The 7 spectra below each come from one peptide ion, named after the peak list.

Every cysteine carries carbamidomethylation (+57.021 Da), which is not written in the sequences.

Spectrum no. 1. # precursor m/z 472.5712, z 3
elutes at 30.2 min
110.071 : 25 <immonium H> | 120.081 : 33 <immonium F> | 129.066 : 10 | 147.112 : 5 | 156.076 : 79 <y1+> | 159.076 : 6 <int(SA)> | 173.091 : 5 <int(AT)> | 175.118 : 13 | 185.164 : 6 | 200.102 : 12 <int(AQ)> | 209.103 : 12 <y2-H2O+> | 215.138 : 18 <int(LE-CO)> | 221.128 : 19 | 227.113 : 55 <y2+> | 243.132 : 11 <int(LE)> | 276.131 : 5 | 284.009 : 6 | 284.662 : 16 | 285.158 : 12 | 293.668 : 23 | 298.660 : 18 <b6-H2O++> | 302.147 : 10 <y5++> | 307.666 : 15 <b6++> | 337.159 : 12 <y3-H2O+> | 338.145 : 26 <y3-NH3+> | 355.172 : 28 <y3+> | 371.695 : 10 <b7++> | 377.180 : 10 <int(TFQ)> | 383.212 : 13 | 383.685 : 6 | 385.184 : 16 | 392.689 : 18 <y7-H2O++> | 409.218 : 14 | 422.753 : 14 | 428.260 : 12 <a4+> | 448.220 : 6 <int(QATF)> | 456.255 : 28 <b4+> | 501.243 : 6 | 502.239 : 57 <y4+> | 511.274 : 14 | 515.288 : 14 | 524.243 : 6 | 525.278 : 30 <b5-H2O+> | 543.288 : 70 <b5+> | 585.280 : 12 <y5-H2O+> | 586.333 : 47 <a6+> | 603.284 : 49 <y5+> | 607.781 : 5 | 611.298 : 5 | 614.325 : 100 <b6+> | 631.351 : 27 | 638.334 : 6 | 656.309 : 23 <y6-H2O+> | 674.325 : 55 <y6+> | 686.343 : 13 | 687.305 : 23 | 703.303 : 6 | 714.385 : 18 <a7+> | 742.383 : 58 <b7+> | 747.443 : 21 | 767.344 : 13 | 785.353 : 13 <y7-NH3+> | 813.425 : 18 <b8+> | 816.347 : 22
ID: GRLESAQATFQAH (prob. 99%)
Theoretical neutral mass: 1414.6953 Da
Cleavages seen: 9 of 12

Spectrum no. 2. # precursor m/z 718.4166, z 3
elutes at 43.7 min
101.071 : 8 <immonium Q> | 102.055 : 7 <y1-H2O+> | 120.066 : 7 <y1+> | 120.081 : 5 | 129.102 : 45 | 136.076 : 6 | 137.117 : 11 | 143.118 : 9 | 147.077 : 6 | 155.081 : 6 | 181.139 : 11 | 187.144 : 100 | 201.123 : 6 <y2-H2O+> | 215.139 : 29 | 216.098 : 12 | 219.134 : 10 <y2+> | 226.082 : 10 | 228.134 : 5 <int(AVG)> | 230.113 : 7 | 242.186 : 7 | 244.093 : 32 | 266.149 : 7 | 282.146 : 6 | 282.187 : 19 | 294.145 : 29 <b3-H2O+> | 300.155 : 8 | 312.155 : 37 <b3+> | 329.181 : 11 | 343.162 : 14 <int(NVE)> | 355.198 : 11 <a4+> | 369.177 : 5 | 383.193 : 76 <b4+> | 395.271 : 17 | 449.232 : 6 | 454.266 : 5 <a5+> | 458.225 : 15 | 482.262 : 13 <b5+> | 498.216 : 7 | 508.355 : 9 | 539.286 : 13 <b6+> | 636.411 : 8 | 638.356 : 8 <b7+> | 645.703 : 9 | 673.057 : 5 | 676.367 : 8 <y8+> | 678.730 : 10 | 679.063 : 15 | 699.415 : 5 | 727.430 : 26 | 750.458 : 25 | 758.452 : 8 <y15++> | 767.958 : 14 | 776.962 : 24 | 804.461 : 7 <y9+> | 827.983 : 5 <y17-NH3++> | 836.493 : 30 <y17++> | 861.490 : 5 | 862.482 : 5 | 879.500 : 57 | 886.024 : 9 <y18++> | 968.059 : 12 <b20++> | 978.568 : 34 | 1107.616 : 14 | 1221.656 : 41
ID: [Gln->pyro-Glu]-QTVAVGVIKNVEKKSGGAGKVT (prob. 90%)
Theoretical neutral mass: 2152.2216 Da
Cleavages seen: 9 of 21

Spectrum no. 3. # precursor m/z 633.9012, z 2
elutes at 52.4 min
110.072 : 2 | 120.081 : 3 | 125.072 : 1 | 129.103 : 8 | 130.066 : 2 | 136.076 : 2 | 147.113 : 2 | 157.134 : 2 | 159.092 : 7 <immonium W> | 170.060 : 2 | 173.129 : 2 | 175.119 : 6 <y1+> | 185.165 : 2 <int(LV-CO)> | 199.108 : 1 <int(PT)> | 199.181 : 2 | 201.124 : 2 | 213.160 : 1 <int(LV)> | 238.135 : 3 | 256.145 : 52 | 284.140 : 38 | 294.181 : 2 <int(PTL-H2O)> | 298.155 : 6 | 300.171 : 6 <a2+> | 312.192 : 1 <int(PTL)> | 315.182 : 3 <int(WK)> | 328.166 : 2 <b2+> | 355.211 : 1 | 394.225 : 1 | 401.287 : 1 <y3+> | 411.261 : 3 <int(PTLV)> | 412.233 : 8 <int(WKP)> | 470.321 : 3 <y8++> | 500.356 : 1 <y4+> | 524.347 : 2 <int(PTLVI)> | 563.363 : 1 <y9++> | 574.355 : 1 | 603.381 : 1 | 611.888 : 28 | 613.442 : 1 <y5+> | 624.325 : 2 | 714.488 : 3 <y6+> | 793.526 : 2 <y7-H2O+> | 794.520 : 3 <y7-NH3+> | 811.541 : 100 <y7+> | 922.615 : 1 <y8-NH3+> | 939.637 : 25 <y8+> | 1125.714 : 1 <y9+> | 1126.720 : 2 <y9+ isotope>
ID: [Acetyl]-VWKPTLVILR (prob. 99%)
Theoretical neutral mass: 1265.7860 Da
Cleavages seen: 8 of 9

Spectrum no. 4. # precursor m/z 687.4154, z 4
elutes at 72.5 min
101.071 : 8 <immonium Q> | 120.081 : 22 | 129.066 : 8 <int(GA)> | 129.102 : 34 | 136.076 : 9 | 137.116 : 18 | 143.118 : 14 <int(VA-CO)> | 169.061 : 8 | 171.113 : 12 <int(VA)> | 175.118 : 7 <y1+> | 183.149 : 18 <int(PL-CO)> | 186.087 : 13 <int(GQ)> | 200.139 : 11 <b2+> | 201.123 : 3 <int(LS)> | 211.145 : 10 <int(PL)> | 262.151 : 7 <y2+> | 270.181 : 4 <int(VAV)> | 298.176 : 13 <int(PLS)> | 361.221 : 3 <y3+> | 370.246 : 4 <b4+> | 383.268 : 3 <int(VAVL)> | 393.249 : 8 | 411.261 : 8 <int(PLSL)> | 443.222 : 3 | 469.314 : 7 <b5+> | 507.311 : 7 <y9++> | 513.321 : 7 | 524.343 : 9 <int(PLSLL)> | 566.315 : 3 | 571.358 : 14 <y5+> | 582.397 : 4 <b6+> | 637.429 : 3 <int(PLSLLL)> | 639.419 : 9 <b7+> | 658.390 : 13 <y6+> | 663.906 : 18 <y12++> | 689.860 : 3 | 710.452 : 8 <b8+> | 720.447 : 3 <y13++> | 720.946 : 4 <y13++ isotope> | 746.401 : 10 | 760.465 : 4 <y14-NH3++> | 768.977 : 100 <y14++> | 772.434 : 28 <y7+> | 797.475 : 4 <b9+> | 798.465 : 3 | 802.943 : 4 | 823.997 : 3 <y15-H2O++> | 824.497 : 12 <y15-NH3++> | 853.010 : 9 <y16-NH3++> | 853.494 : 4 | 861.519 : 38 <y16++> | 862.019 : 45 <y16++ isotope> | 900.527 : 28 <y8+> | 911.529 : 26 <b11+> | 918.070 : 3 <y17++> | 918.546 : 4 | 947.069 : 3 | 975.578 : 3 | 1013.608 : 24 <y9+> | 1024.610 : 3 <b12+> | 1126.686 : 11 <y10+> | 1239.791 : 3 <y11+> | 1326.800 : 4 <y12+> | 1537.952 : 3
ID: AKVAVLGASGGIGQPLSLLLKNSPLVSR at M+1 (prob. 85%)
Theoretical neutral mass: 2744.6276 Da
Cleavages seen: 22 of 27

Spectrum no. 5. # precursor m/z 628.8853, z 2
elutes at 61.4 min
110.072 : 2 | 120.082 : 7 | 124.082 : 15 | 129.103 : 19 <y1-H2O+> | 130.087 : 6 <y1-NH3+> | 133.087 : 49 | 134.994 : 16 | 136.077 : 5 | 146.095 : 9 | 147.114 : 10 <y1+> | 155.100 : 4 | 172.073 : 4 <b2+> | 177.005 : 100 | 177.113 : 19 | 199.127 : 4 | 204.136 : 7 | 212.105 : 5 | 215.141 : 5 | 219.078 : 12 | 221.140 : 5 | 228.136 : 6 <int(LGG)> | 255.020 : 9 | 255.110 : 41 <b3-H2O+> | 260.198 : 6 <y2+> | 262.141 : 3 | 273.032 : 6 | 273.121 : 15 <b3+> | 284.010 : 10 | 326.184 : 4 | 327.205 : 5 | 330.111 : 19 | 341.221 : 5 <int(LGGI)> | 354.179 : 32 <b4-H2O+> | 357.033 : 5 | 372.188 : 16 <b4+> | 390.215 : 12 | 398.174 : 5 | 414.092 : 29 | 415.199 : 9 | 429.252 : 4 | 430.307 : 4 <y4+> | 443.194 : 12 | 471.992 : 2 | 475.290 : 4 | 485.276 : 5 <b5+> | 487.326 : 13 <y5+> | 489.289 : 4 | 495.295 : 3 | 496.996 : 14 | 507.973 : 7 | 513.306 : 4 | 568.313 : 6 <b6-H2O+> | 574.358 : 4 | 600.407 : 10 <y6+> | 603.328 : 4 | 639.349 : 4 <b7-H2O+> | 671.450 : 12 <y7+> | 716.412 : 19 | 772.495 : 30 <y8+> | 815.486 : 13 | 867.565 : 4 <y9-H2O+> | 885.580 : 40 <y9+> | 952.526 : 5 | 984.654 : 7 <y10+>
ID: [Carbamyl]-GATVLTALGGILK (prob. 99%)
Theoretical neutral mass: 1255.7500 Da
Cleavages seen: 10 of 12

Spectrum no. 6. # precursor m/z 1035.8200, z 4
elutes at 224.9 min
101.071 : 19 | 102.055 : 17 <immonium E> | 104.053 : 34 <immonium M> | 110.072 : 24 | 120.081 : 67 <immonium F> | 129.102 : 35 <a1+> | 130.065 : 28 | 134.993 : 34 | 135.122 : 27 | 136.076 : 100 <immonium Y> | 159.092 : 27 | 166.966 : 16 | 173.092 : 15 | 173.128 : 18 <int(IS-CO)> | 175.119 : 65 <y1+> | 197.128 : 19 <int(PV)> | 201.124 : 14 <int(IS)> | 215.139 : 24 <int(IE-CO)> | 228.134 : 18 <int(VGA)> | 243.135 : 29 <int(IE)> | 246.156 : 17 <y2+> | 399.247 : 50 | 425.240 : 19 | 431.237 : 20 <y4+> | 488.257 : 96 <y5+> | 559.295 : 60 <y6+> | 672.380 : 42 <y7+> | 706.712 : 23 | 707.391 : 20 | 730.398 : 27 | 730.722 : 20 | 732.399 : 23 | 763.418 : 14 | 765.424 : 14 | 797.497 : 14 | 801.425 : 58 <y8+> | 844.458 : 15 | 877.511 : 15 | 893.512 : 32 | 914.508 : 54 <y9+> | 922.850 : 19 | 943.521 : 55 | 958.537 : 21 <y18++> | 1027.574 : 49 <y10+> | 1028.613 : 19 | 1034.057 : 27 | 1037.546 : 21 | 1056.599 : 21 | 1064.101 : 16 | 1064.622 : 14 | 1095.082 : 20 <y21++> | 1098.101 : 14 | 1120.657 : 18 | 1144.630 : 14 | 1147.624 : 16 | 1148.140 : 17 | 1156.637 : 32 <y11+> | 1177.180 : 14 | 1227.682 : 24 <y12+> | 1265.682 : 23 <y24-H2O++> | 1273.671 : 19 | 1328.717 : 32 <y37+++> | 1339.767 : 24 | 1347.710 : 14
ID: [Carbamyl]-LKKGTFKYRISVGAPVYMAAVIEYLAAEILELAGNAAR (prob. 90%)
Theoretical neutral mass: 4139.2605 Da
Cleavages seen: 14 of 37

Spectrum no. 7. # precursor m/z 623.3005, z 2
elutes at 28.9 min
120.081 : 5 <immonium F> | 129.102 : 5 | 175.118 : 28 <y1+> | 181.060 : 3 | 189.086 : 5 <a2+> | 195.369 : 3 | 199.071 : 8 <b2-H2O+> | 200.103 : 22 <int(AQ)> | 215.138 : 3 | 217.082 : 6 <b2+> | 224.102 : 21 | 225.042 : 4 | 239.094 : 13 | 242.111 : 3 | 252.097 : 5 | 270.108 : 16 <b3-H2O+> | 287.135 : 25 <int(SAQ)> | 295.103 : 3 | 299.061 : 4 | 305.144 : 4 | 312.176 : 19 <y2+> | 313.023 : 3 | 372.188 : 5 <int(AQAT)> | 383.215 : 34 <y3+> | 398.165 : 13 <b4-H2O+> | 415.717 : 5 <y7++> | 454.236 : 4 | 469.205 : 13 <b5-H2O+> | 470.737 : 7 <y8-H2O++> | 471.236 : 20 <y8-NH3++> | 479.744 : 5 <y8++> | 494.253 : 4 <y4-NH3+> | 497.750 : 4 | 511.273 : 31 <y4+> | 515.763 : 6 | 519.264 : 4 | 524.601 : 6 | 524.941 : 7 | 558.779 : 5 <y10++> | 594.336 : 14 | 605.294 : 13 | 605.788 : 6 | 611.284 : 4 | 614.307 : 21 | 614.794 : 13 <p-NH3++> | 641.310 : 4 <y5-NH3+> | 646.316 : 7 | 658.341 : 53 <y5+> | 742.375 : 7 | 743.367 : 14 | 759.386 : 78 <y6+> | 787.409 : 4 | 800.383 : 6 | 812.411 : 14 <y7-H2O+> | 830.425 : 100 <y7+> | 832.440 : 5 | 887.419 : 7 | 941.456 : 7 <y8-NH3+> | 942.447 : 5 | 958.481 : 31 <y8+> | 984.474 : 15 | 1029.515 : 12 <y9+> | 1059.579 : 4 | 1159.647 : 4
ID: ESAQATFQAHR (prob. 99%)
Theoretical neutral mass: 1244.5898 Da
Cleavages seen: 10 of 10

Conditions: Sample origin: Homo sapiens. Acquired with HCD fragmentation.